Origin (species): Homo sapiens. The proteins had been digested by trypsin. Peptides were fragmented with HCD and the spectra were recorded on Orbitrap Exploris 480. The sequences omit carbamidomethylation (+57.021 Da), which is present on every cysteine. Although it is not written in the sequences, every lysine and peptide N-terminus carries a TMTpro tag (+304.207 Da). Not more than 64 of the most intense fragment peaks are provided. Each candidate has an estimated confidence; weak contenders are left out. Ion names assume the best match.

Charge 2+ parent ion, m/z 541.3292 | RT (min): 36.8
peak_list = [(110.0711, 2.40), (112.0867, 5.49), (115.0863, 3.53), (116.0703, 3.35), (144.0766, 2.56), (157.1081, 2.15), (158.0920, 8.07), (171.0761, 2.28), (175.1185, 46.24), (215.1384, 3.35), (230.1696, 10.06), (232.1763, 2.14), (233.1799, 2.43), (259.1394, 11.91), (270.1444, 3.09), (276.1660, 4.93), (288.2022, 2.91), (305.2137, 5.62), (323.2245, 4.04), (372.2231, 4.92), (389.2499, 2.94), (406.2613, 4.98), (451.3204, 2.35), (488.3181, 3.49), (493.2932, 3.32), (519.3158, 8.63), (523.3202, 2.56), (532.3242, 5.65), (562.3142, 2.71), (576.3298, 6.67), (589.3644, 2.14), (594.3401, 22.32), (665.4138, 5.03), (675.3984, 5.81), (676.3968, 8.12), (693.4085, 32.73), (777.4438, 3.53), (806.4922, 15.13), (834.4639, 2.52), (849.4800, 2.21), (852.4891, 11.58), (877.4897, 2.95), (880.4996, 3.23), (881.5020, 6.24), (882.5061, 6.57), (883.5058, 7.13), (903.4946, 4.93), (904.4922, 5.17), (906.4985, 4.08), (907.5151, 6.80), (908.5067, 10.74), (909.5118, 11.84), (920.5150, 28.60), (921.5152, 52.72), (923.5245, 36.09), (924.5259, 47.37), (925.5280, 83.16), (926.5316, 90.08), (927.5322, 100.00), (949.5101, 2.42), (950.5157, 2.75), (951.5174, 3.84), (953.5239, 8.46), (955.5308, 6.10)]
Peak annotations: Imm-R-NH3 112.0867, y1-H2O 157.1081, y1-NH3 158.0920, y1 175.1185, y2-NH3 259.1394, y2 276.1660, intact tag 305.2137, y3-NH3 372.2231, y3 389.2499, b1 406.2613, y4 488.3181, b2 493.2932, p-H2O²⁺ 532.3242, b3-H2O 576.3298, y5 589.3644, b3 594.3401, a4 665.4138, b4-H2O 675.3984, y6 676.3968, b4 693.4085, b5 806.4922
Potential peptides: {"TSTVLTR": "confident"}
Modified residues: only the fixed ones; Molecular formula: C40[13C]7H85N11[15N]2O15; Matched intensity: 25%; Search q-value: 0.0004; Source protein: PDZ and LIM domain protein 7 (PDLIM7, Q9NR12); Residues: 239-245; Organism: Homo sapiens; Order taken from the database: none